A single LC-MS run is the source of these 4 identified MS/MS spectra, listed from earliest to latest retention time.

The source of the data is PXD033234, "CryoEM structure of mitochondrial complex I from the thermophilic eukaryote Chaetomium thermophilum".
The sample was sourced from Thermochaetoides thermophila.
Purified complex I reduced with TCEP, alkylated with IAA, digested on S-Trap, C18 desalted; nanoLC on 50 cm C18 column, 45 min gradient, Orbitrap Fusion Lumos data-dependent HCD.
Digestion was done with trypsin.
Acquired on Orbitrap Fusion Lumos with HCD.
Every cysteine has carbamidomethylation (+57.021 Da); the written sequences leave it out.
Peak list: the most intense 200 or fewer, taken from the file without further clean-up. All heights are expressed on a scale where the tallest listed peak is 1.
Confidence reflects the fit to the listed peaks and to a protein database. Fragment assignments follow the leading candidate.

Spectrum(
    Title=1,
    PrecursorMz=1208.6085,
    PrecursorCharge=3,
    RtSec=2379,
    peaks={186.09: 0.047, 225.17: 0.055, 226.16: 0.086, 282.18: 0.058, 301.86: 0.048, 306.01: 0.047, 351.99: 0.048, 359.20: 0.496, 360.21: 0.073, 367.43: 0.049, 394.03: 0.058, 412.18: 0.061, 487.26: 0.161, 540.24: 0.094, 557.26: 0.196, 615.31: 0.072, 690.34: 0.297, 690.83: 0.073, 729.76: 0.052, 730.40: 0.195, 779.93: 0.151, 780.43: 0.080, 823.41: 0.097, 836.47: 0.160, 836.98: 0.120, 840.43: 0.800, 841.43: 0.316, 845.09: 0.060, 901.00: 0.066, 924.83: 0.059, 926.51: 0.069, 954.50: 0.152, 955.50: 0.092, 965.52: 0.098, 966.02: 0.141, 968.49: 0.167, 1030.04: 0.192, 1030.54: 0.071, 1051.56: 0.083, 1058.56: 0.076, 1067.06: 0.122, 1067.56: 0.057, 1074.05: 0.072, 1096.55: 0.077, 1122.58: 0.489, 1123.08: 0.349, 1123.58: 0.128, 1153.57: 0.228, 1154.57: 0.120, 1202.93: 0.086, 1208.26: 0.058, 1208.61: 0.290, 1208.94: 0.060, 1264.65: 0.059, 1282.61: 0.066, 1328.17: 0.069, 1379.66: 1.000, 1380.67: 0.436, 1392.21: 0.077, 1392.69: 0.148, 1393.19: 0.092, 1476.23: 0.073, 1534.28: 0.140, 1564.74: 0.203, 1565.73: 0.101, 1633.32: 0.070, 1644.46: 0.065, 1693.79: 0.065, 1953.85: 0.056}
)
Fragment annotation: 1379.66 y12 | 840.43 y7 | 359.20 y3 | 1122.58 b20++ | 1380.67 y12 13C | 1123.08 b20++ 13C | 841.43 y7 13C | 690.34 y12++ | 1153.57 y10 | 1564.74 y14 | 557.26 b5 | 730.40 b13++ | 1030.04 b18++ | 968.49 y8 | 487.26 y4 | 836.47 b15++ | 954.50 b8 | 779.93 b14++ | 966.02 b17++ 13C | 1123.58 b20++ 13C2 | 1154.57 y10 13C | 1565.73 y14 13C | 965.52 b17++ | 823.41 b7-H2O | 540.24 internal PEGQQ | 955.50 b8 13C | 226.16 b2 | 1051.56 b9 | 780.43 b14++ 13C | 1096.55 y9 | 360.21 y3 13C | 690.83 y12++ 13C | 615.31 y5 | 1030.54 b18++ 13C | 1328.17 b24++ | 926.51 a8 | 1282.61 y11 | 901.00 b16++ | 1693.79 y15 | 412.18 internal EGQP | 186.09 internal GQ
Candidate: KPDTDQRLPPPLTVLEEEGQPEGQQPQQQPSR via the M+1 peak 0.99
Mods: none; Molecular formula: C154H248N46O55; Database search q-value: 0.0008; Protein: Uncharacterized protein (CTHT_0040850, G0SA34); Residues: 235-266

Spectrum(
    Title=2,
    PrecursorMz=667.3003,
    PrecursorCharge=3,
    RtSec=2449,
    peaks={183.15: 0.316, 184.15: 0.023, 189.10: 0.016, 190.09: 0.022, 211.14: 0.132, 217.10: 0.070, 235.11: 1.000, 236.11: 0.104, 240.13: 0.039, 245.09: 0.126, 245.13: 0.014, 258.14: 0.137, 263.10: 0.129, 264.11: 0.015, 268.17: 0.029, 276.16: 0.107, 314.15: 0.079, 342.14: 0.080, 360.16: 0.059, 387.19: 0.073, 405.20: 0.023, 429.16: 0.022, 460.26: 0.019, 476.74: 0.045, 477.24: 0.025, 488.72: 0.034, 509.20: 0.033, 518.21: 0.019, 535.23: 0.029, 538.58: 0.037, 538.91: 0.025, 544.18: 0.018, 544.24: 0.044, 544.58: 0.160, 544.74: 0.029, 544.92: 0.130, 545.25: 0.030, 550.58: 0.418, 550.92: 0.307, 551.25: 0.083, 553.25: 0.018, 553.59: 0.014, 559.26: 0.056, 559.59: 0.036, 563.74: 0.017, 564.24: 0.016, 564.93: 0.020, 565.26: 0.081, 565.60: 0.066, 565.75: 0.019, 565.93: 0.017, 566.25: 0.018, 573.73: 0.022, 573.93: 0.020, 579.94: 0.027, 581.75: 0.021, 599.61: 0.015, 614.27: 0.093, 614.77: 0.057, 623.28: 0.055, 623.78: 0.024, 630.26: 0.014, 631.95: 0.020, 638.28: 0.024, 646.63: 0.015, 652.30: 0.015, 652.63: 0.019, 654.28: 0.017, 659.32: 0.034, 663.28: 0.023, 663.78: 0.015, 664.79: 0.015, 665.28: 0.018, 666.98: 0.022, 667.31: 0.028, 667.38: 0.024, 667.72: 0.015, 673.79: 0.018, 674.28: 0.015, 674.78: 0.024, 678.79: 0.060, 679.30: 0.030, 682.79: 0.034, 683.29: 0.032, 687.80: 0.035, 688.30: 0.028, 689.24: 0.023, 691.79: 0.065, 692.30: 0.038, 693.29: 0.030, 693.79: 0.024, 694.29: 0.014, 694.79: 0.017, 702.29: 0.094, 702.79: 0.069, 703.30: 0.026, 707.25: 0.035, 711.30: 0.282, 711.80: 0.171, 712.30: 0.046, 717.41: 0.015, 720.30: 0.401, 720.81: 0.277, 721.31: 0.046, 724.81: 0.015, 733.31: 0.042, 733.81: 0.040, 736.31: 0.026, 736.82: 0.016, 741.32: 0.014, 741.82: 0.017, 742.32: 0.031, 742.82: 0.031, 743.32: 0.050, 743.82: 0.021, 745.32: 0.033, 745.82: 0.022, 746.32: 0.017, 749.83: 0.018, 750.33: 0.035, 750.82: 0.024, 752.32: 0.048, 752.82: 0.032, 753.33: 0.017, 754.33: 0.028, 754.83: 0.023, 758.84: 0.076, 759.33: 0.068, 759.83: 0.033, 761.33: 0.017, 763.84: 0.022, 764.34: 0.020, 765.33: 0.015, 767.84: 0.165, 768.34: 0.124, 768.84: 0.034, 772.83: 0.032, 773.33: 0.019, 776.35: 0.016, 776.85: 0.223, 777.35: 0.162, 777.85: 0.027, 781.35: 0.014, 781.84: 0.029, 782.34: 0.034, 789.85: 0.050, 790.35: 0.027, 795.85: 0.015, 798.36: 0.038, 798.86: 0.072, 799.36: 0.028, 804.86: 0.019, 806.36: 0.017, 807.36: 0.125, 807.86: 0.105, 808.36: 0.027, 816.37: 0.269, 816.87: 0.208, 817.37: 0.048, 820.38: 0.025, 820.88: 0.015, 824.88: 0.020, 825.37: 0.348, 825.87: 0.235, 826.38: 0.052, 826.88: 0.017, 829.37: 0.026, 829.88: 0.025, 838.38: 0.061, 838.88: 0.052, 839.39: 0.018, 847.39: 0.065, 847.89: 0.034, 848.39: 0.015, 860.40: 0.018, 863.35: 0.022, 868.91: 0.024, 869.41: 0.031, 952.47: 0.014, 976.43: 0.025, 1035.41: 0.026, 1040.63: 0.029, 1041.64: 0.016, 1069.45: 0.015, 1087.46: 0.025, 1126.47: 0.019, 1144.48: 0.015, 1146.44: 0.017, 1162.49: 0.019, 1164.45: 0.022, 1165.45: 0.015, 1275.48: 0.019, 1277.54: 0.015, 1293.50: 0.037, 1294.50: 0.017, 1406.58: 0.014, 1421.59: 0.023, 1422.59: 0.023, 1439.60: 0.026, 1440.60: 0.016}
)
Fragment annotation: 235.11 a2 | 258.14 y2-H2O | 263.10 b2 | 245.09 b2-H2O | 276.16 y2 | 236.11 a2 13C | 342.14 b3-H2O | 387.19 y3-H2O | 360.16 b3 | 544.24 y8-H2O++ | 707.25 y5 | 488.72 y7++ | 544.74 y8-H2O++ 13C | 976.43 y7 | 1087.46 y8-H2O | 689.24 y5-H2O | 405.20 y3 | 863.35 y6 | 544.18 y4 | 860.40 y14-H2O++ | 264.11 b2 13C
Candidate: DFPLTGYTEIRYDEEK plus an aluminium ion in place of three protons (+23.958 Da), site not determined 0.90
Protein: NADH-ubiquinone oxidoreductase 30.4 kDa subunit-like protein (CTHT_0043400, G0S8U1); Residues: 225-240

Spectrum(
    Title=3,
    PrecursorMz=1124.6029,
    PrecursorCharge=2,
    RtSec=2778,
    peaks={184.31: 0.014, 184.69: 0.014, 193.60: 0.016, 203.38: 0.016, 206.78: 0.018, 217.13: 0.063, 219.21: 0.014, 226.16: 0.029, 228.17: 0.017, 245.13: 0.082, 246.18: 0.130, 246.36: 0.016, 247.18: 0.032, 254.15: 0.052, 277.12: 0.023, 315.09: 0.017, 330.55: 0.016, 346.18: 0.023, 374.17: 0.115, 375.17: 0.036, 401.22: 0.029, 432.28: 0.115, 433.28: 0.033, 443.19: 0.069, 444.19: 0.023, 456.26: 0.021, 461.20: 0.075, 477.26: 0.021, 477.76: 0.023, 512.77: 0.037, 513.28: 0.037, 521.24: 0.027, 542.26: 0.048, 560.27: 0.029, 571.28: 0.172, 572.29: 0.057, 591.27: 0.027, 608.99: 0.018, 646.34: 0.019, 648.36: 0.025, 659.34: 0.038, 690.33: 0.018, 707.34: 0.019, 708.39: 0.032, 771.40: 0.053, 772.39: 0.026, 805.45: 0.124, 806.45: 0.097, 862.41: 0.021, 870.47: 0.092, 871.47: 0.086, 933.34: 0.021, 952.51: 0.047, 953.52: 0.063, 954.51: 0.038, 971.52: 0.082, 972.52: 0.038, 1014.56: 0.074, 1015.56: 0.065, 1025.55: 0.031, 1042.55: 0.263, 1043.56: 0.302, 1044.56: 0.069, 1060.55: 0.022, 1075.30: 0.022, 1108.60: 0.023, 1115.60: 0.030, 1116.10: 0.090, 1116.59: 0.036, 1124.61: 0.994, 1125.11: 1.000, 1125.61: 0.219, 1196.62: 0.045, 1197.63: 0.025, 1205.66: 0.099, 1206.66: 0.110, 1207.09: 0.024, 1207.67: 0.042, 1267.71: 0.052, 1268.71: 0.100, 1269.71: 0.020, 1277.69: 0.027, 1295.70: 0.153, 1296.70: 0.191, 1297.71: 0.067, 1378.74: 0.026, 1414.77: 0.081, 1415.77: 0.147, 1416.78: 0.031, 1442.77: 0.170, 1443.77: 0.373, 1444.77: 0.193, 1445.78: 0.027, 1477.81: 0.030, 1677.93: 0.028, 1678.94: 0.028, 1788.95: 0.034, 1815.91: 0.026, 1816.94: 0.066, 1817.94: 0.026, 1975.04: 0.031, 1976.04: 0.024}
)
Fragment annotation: 1443.77 b14 13C | 1043.56 b10 13C | 1042.55 b10 | 1444.77 b14 13C2 | 1296.70 b13 13C | 571.28 b5 | 1442.77 b14 | 1295.70 b13 | 1415.77 a14 13C | 246.18 y2 | 805.45 y7 | 374.17 internal PFE | 432.28 y4 | 1206.66 y11 13C | 1268.71 a13 13C | 1205.66 y11 | 806.45 y7 13C | 870.47 b8 | 1116.10 precursor-NH3++ 13C | 871.47 b8 13C | 971.52 b9 | 1414.77 a14 | 461.20 internal PFES | 1014.56 a10 | 1044.56 b10 13C2 | 1297.71 b13 13C2 | 1015.56 a10 13C | 953.52 b9-H2O | 572.29 b5 13C | 771.40 b7 | 254.15 internal PGV | 1267.71 a13 | 952.51 y8 | 1196.62 b12 | 1207.67 y11 13C2 | 954.51 b9-H2O 13C | 972.52 b9 13C | 659.34 internal PFESVV | 513.28 b10-H2O++ 13C | 512.77 b10-H2O++ | 375.17 internal PFE 13C | 433.28 y4 13C | 247.18 y2 13C | 708.39 y6 | 1416.78 a14 13C2 | 1115.60 precursor-NH3++ | 401.22 internal PGVF | 560.27 internal PFESV | 1445.78 b14 13C3 | 1277.69 b13-H2O | 521.24 internal FPFE | 1815.91 b17 | 648.36 b13++ | 1197.63 b12 13C | 1108.60 y10 | 456.26 b4 | 1269.71 a13 13C2 | 228.17 y2-H2O
Candidate: RAEVDTVVTAPGVFPFESVVK via the M+1 peak 0.99
Mods: none; Molecular formula: C103H163N25O31; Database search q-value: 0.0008; Protein: AMP-dependent synthetase/ligase domain-containing protein (CTHT_0028540, G0S7R4); Residues: 209-229

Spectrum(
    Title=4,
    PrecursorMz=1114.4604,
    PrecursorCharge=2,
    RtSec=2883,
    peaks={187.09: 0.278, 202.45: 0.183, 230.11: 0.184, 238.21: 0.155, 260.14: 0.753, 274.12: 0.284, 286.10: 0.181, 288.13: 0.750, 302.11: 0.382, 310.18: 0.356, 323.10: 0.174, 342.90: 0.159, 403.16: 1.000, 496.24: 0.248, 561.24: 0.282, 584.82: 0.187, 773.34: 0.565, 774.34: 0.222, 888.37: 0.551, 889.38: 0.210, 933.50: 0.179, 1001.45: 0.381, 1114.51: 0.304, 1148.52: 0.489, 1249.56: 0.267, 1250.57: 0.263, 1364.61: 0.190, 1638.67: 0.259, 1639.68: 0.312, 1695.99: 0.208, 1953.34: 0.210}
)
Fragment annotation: 403.16 b3 | 260.14 a2 | 288.13 b2 | 773.34 y6 | 888.37 y7 | 1148.52 y9 | 302.11 internal WD | 1001.45 y8 | 310.18 y2 | 1639.68 y13 13C | 274.12 internal WD-CO | 1249.56 y10 | 1250.57 y10 13C | 1638.67 y13 | 496.24 y4 | 774.34 y6 13C | 889.38 y7 13C
Candidate: TWDWDCNTFLDNYDAYK via the M+1 peak 0.99
Mods: only the fixed ones; Molecular formula: C101H131N23O33S; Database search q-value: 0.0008; Protein: Dolichyl-phosphate-mannose--protein mannosyltransferase (CTHT_0011540, G0S0X1); Residues: 755-771